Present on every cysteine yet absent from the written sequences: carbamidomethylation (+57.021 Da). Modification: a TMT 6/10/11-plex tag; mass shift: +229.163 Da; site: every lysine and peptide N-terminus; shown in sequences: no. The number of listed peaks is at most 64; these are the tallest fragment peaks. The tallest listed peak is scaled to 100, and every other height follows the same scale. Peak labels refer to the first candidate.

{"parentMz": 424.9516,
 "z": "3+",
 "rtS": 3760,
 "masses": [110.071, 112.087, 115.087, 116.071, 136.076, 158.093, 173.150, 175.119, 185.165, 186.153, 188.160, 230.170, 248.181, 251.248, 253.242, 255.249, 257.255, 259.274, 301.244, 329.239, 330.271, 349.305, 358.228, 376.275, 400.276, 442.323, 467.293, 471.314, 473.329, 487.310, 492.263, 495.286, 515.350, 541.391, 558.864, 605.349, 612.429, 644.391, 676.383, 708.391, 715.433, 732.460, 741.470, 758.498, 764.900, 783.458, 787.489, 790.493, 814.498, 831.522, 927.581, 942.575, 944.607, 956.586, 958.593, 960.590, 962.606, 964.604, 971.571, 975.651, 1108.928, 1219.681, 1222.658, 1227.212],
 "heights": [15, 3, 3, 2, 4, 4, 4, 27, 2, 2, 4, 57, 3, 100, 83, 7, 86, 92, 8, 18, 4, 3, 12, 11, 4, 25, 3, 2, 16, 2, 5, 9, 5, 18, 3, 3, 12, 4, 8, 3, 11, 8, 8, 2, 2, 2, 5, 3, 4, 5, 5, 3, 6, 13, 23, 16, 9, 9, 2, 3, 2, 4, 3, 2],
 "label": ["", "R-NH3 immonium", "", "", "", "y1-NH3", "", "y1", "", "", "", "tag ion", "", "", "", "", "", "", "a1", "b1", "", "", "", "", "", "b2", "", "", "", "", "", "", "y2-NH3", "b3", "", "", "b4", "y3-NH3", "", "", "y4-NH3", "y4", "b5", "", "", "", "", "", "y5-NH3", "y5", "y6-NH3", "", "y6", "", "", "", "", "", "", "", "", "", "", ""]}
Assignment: VIVAEKR
How sure: very high, 99%
PTMs: only the fixed ones
Elemental formula: C52[13C]8H107N13[15N]2O14
Calculated monoisotopic mass: 1271.8331 Da
Error: -0.1 ppm
Explained intensity: 27%
Backbone bonds with an ion: 6 of 6
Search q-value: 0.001
Protein: Dynein heavy chain, axonemal (MGAL_10B002920, A0A8B6BVQ6)
Protein positions: 661-667
Taxon: Mytilus galloprovincialis
Precursor neutral mass: 1271.833 Da
Stretches of unproven order: none

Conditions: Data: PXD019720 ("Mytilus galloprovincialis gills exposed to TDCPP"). The sample comes from Mytilus galloprovincialis. Sample details: run type: fraction series; material: gills; mixed conditions: control, solvent control (acetone) and TDCPP 10 µg/L at 7 and 28 days; extract: high pH reversed-phase peptide fraction; fraction: fraction 7. Enzymatic digestion was performed using trypsin. Instrument | LTQ Orbitrap Elite.